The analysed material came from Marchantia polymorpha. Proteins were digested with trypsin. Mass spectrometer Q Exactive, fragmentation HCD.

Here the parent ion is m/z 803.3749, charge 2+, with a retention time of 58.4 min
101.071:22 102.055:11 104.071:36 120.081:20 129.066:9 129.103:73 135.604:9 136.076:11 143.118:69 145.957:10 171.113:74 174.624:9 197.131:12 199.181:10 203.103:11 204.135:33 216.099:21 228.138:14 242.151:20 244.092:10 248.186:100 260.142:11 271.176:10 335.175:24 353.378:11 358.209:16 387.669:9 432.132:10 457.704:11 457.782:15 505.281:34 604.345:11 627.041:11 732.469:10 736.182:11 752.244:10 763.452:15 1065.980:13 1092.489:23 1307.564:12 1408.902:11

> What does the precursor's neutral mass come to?
1604.735 Da; that is (m/z − 1.00728) times 2.

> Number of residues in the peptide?
Its length is 16 residues.

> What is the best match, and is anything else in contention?
  GLAGSQDDEEVGLMKG [near certain, 99%]

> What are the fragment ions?
imm(Q) = 101.07, imm(E) = 102.06, a(2)+ = 143.12, b(2)+ = 171.11, y(2)+ = 204.14, int. AGS = 216.10, b(3)+ = 242.15, y(3)+ = 335.18, y(5)+ = 505.28, y(6)+ = 604.35, y(10)+ = 1092.49

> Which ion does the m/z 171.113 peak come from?
The ion b(2)+ accounts for m/z 171.113: the first 2 residues (GL), charge 1+.